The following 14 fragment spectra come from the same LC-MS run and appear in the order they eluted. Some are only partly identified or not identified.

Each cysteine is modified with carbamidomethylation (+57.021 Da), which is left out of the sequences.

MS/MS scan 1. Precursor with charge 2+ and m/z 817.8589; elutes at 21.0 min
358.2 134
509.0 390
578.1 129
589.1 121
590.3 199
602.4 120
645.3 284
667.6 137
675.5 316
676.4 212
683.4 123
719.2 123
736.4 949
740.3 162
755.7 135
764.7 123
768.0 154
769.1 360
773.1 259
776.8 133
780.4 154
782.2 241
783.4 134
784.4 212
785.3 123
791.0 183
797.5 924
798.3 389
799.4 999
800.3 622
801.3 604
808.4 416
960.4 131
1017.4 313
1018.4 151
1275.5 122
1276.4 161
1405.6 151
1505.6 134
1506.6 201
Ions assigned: y7 (683.4) | y8 +G (740.3) | y9 +G (797.5) | y10 +Y (960.4) | y11 +G (1017.4) | y11++ (509.0) | y13 +EE (1275.5) | y15 +TE (1505.6) | y4-H2O (358.2) | y9-NH3 (780.4) | a5 (589.1) | prec-H2O++ (808.4) | y11 13C (1018.4)
Suggested sequence: KTEEEGYGGSGYGSGR picked at isotope +1 - 0.90
Chemical formula: C67H100N20O28; Theoretical neutral mass: 1632.7016 Da

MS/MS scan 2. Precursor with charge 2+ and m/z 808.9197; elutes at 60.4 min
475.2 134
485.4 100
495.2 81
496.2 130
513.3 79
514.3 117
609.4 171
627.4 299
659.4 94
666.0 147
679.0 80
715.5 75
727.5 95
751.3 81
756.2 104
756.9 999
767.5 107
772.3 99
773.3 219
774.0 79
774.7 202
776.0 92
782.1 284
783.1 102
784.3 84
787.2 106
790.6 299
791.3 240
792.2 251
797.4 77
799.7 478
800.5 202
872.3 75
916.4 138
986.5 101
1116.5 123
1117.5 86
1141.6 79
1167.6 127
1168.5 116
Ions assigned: y4 (475.2) | y6 +AL (659.4) | y7 +Q (787.2) | y8 +E (916.4) | y10 +TV (1116.5) | b11 (1141.6) | prec-H2O++ (799.7) | y10 13C (1117.5)
Suggested sequence: SLEGLTVEQALADNR picked at isotope +1 - 0.80

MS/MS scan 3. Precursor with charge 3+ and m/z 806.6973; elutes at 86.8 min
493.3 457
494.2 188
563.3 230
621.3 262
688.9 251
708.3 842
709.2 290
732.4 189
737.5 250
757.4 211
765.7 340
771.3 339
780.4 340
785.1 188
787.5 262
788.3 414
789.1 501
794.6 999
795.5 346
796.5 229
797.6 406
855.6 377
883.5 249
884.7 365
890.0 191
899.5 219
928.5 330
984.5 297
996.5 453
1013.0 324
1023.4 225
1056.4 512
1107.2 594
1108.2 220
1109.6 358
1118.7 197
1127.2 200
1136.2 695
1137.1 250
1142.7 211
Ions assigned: y3 +WCK (493.3) | y4 +Q (621.3) | y5 +S (708.3) | y8 +SEV (1023.4) | y12++ (737.5) | y14++ +YM (884.7) | y16++ +LS (984.5) | y17++ +G (1013.0) | y19++ +ST (1107.2) | b6 (563.3) | b16++ (855.6) | b19++ +SQW (1056.4) | b20++ +C (1136.2) | b13-H2O++ (688.9) | b14-H2O++ (732.4) | b17-H2O++ (890.0) | b20-H2O++ (1127.2) | y3 13C (494.2) | y5 13C (709.2)
Suggested sequence: GFSTGLSYMYSSLSEVSQWCK picked at isotope +1 - 0.99
Chemical formula: C107H157N25O35S2; Theoretical neutral mass: 2416.0715 Da

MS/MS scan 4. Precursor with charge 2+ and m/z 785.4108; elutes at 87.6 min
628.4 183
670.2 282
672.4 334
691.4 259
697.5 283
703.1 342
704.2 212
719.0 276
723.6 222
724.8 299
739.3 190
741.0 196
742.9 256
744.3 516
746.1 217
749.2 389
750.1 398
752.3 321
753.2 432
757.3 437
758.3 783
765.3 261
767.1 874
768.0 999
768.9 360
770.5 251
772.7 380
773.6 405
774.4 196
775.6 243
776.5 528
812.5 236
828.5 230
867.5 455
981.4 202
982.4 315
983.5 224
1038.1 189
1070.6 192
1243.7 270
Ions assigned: no ion series assigned
Suggested sequence: unknown

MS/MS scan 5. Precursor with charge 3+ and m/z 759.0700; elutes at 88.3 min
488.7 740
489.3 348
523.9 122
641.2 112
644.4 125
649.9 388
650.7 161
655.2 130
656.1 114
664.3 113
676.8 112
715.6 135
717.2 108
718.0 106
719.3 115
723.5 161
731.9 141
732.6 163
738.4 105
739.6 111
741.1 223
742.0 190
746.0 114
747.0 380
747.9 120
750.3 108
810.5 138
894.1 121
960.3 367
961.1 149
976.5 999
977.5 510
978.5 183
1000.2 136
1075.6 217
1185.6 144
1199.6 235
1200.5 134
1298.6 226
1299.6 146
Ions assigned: y8 (976.5) | y8++ (488.7) | y9 +V (1075.6) | y14++ (810.5) | y17++ +PAM (960.3) | b11 (1199.6) | b12 +V (1298.6) | b12++ (649.9) | b16++ (894.1) | b18++ +LV (1000.2) | b7-H2O (738.4) | y8 13C (977.5) | b11 13C (1200.5) | b12 13C (1299.6)
Suggested sequence: ELLPAMTSNLEVPYDILVEK picked at isotope +1 - 0.90
Chemical formula: C103H168N22O33S; Theoretical neutral mass: 2273.1865 Da

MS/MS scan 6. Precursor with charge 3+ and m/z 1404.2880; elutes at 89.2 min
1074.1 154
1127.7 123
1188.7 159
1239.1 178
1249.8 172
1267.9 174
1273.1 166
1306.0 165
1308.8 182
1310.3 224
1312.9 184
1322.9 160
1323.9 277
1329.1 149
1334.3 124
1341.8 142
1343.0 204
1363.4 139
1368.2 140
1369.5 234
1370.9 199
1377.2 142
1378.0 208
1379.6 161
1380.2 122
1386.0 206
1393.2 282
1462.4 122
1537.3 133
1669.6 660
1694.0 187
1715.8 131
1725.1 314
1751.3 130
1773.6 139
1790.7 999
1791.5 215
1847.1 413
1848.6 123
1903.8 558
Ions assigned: y10 (1188.7) | y18++ (1074.1) | y21++ +TSY (1249.8) | y28++ (1669.6) | y30++ +NQ (1790.7) | y31++ +L (1847.1) | y32++ +L (1903.8) | b31++ (1848.6)
Suggested sequence: M[Oxidation]QELLNQGETEEFFTSYDEVHESFDDMGLQENLLR picked at isotope +1 - 0.65; or M[Oxidation]QELLN[Deamidated]QGETEEFFTSYDEVHESFDDMGLQENLLR - 0.15

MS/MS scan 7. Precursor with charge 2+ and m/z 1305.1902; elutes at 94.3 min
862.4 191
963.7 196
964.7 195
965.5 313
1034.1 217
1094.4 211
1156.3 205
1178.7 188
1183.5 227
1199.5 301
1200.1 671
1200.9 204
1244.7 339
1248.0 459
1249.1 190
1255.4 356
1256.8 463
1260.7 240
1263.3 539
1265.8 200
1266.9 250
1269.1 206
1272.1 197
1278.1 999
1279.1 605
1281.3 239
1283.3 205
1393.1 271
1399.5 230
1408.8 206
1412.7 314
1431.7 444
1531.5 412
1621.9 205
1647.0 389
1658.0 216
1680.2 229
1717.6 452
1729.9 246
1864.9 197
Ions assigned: y7 (862.4) | y10 +GYT (1183.5) | y12 +TF (1431.7) | y21++ (1199.5) | y22++ +P (1248.0) | b12-H2O (1260.7) | b13-NH3 (1408.8) | b16-NH3 (1729.9) | b9 or y8 (963.7)
Suggested sequence: LPPPVLQFADVTFGYTPDNLIYK picked at isotope +1 - 0.80

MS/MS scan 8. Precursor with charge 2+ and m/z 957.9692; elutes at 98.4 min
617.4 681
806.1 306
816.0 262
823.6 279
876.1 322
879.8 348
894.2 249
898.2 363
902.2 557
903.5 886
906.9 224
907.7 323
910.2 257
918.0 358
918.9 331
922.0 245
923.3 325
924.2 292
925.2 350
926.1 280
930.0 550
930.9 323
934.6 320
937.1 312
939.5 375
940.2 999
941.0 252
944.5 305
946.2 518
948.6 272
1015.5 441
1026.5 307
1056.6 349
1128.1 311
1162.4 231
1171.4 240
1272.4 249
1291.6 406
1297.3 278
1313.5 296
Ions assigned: y5 (617.4) | y8 +DAV (902.2) | y9 +I (1015.5) | y10 +F (1162.4) | y11 +E (1291.6) | y15++ (876.1) | b11 (1297.3) | prec-H2O++ (948.6)
Suggested sequence: YLNTMEFIDAVAEELR picked at isotope +1 - 0.80

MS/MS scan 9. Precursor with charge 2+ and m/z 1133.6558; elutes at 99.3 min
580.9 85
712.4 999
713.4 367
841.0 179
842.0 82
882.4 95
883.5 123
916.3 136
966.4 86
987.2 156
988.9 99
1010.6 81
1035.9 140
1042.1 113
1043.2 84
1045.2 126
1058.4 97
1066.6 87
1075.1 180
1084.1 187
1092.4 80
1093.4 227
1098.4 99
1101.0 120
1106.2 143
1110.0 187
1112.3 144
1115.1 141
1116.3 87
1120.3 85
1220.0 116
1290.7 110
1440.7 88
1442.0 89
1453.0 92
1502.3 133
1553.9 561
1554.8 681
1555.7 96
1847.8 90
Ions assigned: y6 (712.4) | y8 +GI (882.4) | y9 +Q (1010.6) | y13 (1453.0) | b14 (1440.7) | b15 +I (1553.9) | y6 13C (713.4)
Suggested sequence: IPGVGLLYTELVQGIPPVFPR picked at isotope +1 - 0.65

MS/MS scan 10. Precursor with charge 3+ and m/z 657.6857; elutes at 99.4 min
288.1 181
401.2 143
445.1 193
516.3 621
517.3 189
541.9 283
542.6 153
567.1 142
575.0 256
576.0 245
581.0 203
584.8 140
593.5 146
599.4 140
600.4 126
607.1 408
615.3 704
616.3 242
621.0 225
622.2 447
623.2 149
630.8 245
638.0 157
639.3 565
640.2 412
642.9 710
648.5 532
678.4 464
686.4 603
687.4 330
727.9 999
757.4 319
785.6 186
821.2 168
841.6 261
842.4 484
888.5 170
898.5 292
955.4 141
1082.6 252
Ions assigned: y2 +IR (288.1) | y3 +L (401.2) | y5 +VD (615.3) | y6 +A (686.4) | y7 +A (757.4) | y8 +M (888.5) | y8++ (445.1) | y11++ +LLQ (622.2) | y14++ +WPD (821.2) | b9 (1082.6) | b9++ (541.9) | b10++ +M (607.1) | b11++ +A (642.9) | b12++ +A (678.4) | b14++ +VD (785.6) | b16++ +LI (898.5) | y4 or b4 (516.3) | y13++ or b13++ (727.9) | y5 13C (616.3) | y6 13C (687.4)
Suggested sequence: VTEWPDLLQMAAVDLIR picked at isotope +1 - 0.99
Chemical formula: C89H144N22O26S; Theoretical neutral mass: 1969.0343 Da

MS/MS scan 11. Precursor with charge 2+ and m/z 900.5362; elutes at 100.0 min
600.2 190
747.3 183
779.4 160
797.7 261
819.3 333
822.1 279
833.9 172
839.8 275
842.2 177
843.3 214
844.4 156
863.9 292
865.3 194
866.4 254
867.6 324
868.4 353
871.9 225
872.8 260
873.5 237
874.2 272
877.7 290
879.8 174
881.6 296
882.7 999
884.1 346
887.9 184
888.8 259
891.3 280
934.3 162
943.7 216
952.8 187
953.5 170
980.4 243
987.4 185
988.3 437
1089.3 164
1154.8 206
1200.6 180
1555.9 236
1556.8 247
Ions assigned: y6 (600.2) | y7 +F (747.3) | y15++ (779.4) | b9 (953.5) | b15 (1555.9) | prec-H2O++ (891.3) | b15 13C (1556.8)
Suggested sequence: LQTALLLAEVFVSGLPK picked at isotope +1 - 0.45

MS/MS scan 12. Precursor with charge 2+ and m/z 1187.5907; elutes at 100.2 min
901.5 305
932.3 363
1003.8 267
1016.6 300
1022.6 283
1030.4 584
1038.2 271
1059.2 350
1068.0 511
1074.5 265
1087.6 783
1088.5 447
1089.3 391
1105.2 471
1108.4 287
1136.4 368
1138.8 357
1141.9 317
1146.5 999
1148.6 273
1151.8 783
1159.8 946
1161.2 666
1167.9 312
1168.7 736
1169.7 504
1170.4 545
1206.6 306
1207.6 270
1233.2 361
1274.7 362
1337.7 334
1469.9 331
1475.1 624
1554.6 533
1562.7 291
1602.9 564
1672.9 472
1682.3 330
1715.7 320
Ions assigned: y8 (901.5) | y9 +D (1016.6) | y10 +A (1087.6) | y15 (1672.9) | y18++ +QQD (1022.6) | y20++ +EE (1151.8) | b9 (1074.5) | y10 13C (1088.5)
Suggested sequence: AEEQQDPFELVADELSILGNR picked at isotope +1 - 0.60; or LPEDVPCHPKLADFANFM[Oxidation]KK picked at isotope +1 - 0.15

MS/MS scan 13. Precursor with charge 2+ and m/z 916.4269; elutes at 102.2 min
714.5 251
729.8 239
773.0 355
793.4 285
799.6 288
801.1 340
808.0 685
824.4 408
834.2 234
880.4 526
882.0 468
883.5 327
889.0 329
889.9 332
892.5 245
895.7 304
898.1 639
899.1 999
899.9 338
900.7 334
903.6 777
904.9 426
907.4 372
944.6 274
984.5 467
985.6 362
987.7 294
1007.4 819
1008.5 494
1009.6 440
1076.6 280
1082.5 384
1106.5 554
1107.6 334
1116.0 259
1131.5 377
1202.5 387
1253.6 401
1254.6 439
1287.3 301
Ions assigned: y7 (793.4) | y8 +V (892.5) | y9 +D (1007.4) | y10 +V (1106.5) | y11 +F (1253.6) | b7 (824.4) | y9 13C (1008.5) | y10 13C (1107.6)
Suggested sequence: EDADFFVDVM[Oxidation]DIALSK picked at isotope +1 - 0.85
Chemical formula: C81H123N17O29S; Theoretical neutral mass: 1829.8393 Da

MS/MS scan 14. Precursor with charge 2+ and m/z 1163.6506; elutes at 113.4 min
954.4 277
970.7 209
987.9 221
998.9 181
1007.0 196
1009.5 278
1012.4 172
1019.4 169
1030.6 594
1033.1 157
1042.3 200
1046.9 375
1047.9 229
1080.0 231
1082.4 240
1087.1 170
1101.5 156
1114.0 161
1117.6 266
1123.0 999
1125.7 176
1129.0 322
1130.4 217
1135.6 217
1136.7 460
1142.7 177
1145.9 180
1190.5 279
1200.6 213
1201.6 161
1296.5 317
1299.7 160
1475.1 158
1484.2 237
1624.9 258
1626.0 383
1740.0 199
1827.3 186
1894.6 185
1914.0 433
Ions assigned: y10 (1030.6) | y11 +A (1101.5) | y12 +V (1200.6) | y13 +V (1299.7) | y16 +PEV (1624.9) | y17 +D (1740.0) | y19 +SS (1914.0) | b11 (1125.7) | b10-NH3 (1009.5) | y12 13C (1201.6)
Suggested sequence: NLLASSDPEVVVAALETLASVVK picked at isotope +1 - 0.90
Chemical formula: C103H177N25O35; Theoretical neutral mass: 2324.2839 Da

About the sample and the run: Only two runs are present: one labelled as a control and one labelled 'PDSSalt', probably a salt treatment or a different sample type. The proteins were cleaved with trypsin. Ions fragmented via CID. Expect fragment mass errors of up to 0.5 m/z.